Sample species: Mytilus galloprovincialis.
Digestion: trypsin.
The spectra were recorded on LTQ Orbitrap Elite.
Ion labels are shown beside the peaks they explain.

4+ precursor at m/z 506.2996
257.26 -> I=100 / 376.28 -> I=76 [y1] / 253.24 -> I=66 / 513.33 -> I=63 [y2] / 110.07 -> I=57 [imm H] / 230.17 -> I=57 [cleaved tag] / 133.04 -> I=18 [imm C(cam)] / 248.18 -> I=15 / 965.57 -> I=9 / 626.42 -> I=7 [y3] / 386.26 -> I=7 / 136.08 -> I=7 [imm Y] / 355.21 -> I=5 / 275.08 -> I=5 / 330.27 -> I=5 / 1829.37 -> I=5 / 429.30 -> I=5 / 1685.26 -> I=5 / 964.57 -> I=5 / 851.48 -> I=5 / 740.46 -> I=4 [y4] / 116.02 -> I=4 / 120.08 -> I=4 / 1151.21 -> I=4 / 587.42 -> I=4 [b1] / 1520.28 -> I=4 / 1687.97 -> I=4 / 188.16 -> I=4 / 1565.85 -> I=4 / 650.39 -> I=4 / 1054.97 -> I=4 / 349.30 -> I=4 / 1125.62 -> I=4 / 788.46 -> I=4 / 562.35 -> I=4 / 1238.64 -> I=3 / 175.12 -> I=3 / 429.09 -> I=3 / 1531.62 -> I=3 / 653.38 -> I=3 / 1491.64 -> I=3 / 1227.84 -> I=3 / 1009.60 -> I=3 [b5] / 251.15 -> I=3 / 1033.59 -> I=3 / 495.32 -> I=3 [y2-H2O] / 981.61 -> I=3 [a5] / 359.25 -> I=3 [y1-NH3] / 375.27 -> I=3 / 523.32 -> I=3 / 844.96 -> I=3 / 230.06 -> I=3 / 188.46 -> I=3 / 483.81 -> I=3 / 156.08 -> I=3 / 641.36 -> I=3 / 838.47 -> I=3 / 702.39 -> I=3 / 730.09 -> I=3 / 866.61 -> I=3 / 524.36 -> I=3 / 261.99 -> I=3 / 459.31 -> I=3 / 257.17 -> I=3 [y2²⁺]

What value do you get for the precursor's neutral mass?
In daltons, 2021.169, from (m/z − 1.00728) × 4.

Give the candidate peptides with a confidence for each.
[TMT6plex]-K[TMT6plex]YGTTLC[Carbamidomethyl]NLHK[TMT6plex] - near certain, 99%

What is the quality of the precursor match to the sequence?
theoretical_mz=506.2998; error=-0.4 ppm.

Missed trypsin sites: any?
After K1; 1 in total.

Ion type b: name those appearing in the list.
b1 and b5.

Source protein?
DUF19 domain-containing protein (MGAL_10B086064, A0A8B6DBC4), residues 183 to 193.